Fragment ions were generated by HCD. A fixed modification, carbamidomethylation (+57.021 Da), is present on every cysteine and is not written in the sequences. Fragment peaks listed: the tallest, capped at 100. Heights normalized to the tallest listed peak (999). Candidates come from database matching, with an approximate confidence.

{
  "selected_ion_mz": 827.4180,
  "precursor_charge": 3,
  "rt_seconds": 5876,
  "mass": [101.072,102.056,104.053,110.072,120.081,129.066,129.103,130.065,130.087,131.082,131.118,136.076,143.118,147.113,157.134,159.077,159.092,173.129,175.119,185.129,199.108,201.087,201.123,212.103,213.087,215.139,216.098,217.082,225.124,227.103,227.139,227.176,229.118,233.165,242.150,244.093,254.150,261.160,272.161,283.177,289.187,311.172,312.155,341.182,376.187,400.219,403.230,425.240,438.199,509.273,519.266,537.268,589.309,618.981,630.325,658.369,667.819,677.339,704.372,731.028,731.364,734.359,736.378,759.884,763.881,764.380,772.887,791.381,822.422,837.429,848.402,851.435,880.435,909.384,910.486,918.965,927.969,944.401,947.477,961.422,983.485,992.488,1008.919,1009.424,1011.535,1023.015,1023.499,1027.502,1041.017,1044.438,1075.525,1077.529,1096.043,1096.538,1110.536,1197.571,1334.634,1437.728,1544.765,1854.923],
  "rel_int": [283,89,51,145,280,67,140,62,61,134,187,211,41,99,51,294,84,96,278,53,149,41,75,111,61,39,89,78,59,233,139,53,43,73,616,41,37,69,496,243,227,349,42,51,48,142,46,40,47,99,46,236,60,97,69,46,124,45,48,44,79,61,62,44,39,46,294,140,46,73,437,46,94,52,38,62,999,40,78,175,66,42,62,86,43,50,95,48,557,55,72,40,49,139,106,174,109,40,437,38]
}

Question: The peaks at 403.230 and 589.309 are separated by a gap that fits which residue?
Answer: The two peaks differ by 186.079; this matches tryptophan (W), residue mass 186.079.

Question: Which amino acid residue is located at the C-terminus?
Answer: It is arginine (R).

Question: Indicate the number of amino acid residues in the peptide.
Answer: Number of residues: 22.

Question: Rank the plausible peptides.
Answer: SALQPEPGGVPLHSSWTFWLDR (0.99)

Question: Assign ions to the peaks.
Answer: Imm-Q at 101.072, Imm-E at 102.056, Imm-H at 110.072, Imm-F at 120.081, a2+ at 131.082, int. AL-CO at 157.134, b2+ at 159.077, Imm-W at 159.092, y1+ at 175.119, int. AL at 185.129, int. PE-CO at 199.108, int. LD-CO at 201.123, int. PGG at 212.103, int. PE at 227.103, int. LD at 229.118, int. LQ at 242.150, b3-H2O+ at 254.150, b3+ at 272.161, int. PGGV at 311.172, b4+ at 400.219, y3+ at 403.230, int. PEPGG at 438.199, int. PEPGGV at 537.268, y4+ at 589.309, y10++ at 667.819, b14-NH3++ at 677.339, y5+ at 736.378, y12-H2O++ at 763.881, y12-NH3++ at 764.380, y12++ at 772.887, y6+ at 837.429, y16-H2O++ at 918.965, y16++ at 927.969, y17-H2O++ at 983.485, y17++ at 992.488, y7+ at 1023.499, y18++ at 1041.017, y19-NH3++ at 1096.538, y8+ at 1110.536, y9+ at 1197.571, y10+ at 1334.634, y12+ at 1544.765, y16+ at 1854.923

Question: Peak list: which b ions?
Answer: b2, b3 and b4.